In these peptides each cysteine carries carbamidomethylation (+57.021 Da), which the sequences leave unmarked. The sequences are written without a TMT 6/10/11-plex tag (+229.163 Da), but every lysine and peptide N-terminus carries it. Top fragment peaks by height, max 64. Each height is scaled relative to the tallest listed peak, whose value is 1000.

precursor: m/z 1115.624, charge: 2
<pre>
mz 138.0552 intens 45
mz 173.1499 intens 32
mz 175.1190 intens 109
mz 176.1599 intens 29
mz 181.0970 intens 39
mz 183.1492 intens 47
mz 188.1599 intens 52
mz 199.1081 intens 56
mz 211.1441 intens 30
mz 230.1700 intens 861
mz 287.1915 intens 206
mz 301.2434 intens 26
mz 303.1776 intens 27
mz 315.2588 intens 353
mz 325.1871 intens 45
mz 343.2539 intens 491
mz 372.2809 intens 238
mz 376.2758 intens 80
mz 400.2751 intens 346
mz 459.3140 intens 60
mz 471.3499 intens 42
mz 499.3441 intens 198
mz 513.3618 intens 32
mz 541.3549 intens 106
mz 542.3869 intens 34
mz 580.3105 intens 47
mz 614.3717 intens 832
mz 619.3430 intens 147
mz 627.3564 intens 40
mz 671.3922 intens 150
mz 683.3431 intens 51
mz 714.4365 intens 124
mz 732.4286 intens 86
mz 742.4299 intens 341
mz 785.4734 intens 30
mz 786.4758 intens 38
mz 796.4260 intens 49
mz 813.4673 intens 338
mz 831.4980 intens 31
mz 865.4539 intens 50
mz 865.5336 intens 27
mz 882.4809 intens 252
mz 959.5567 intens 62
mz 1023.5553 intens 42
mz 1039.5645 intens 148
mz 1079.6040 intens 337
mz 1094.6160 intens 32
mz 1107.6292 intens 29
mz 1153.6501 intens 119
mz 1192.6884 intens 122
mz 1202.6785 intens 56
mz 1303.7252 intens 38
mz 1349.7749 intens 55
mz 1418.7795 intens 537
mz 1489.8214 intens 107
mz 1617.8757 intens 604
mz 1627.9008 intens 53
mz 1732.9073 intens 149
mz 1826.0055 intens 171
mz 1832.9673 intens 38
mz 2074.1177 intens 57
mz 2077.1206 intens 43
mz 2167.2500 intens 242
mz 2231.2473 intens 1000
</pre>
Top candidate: GIVN[+0.9840]GAAPELPVPTGGPAVGAR (prob. 0.99)
Modifications: deamidation on N4
Formula: C96[13C]4H165N26[15N]O30
Monoisotopic mass: 2229.2320 Da
Cleavages seen: 12 of 21
Source protein: V-type proton ATPase subunit B, brain isoform (ATP6V1B2, P21281)
Taxon: Homo sapiens
Measured neutral mass: 2229.233 Da
Labelled peaks: {"175.1190": "y1 +R", "303.1776": "y3 +GA", "627.3564": "y7", "882.4809": "y10 +PTG", "287.1915": "b1 +G", "400.2751": "b2 +I", "499.3441": "b3 +V", "614.3717": "b4 +N[+0.9840]", "671.3922": "b5 +G", "742.4299": "b6 +A", "813.4673": "b7 +A", "1039.5645": "b9 +PE", "865.4539": "y10-NH3", "372.2809": "a2", "471.3499": "a3", "714.4365": "a6", "785.4734": "a7", "325.1871": "internal GPAV", "230.1700": "intact tag"}

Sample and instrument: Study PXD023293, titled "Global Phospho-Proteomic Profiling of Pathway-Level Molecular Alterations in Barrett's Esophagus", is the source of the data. organism=Homo sapiens. Proteolysis was carried out with trypsin. Analysis was carried out on Q Exactive HF-X. Note that fragments of known charge are reported as if singly charged.